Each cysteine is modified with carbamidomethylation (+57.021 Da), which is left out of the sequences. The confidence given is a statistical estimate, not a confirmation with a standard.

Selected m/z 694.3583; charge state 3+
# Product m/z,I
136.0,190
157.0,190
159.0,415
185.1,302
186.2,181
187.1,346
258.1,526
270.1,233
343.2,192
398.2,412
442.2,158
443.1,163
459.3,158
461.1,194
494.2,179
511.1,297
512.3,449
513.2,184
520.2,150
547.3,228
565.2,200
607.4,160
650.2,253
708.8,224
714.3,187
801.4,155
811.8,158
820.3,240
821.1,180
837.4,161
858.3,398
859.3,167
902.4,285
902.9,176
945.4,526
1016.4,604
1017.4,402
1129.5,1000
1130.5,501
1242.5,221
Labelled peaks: y1-H2O at 157.0, a2 at 159.0, b2 at 187.1, b3 at 258.1, b6++ at 270.1, a4 at 343.2, b5 at 442.2, y4-H2O at 494.2, y4 at 512.3, y4 isotope at 513.2, y16+++ at 547.3, y11++ at 565.2, y6 at 714.3, y7 at 801.4, y16++ at 820.3, y8 at 858.3, y8 isotope at 859.3, y9 at 945.4, y10 at 1016.4, y10 isotope at 1017.4, y11 at 1129.5, y11 isotope at 1130.5, y12 at 1242.5
Ranked matches:
- SVAIAPDGQILASGSSDHTVR [0.99]
Modified residues: none
Molecular formula: C87H145N27O32
Calculated monoisotopic mass: 2080.0549 Da
Mass error: -0.9 ppm
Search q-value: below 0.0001
From protein: Serine/threonine protein kinase with WD40 repeats (Tery_0184, Q119Z9)
Position in protein: 500-520
Protein's organism: Trichodesmium erythraeum
Observed mass: 2080.053 Da
Order not fixed by the main ion series: S1-V2, I4-A5, D7-Q9, S16-D17, H18-R21

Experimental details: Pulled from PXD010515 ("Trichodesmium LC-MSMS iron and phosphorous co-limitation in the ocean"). The sample derives from Trichodesmium erythraeum IMS101. Cleaved with trypsin. Run on Orbitrap Fusion. Expect fragment mass errors of up to 0.5 m/z.